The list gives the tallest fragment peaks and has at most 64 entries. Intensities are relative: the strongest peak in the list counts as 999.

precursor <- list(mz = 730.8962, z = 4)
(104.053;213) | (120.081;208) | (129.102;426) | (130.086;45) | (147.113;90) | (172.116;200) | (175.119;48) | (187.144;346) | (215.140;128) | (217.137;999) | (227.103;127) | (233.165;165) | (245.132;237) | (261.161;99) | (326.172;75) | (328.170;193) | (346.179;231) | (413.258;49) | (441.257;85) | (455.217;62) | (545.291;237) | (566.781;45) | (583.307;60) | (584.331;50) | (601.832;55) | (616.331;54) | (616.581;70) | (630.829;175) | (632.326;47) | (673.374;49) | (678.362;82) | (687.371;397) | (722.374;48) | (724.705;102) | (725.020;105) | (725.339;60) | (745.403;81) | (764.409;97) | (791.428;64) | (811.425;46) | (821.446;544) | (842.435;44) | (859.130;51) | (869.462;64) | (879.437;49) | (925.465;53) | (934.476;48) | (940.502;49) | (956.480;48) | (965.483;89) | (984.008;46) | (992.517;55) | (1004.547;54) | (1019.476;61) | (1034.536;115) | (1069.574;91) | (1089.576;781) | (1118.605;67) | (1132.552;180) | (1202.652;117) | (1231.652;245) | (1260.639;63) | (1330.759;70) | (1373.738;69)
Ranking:
1. MITIPEVEKSSDFIKIPIDHFFSVK | high, 99%
Mods: none
Molecular formula: C137H214N30O38S
Share of listed intensity explained: 70%
Cleavages seen: 13 of 24
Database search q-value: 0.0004
Source protein: Elongation factor Tu, domain 2 (MMP0738, Q6LZ91)
Protein positions: 130-154
Organism: Methanococcus maripaludis
Order taken from the database: M1-I2, P5-E6, V7-E8, S10-I14, H20-V24
Interpreted peaks: y1 at 147.113, y6 at 764.409, y7 at 879.437, y8 at 992.517, y9 at 1089.576, y9++ at 545.291, y10 at 1202.652, y10++ at 601.832, y11 at 1330.759, y16++ at 940.502, y17++ at 1004.547, y19++ at 1118.605, y21++ at 1231.652, y21+++ at 821.446, y22+++ at 859.130, b2 at 245.132, b3 at 346.179, y1-H2O at 129.102, y1-NH3 at 130.086, b3-H2O at 328.170, b4-H2O at 441.257, a2 at 217.137, internal-IT-CO at 187.144, internal-IT at 215.140, internal-PE at 227.103, internal-FI-CO at 233.165, internal-FI at 261.161, internal-PEV at 326.172, internal-PEVE at 455.217, internal-PEVEK at 583.307, imm(M) at 104.053, imm(F) at 120.081

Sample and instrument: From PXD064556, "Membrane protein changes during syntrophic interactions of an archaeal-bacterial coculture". Species listed for the study: Nitratidesulfovibrio vulgaris str. Hildenborough and Methanococcus maripaludis S2. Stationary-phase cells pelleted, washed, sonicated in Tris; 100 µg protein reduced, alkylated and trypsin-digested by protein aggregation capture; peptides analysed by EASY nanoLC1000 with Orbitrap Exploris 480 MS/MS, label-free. Recorded for this sample: treatment: monoculture; material: whole cells; medium: CCMA medium, anaerobic, 37 °C; time: stationary phase. The digesting enzyme was trypsin. Fragment spectra were generated by HCD and measured on Orbitrap Exploris 480.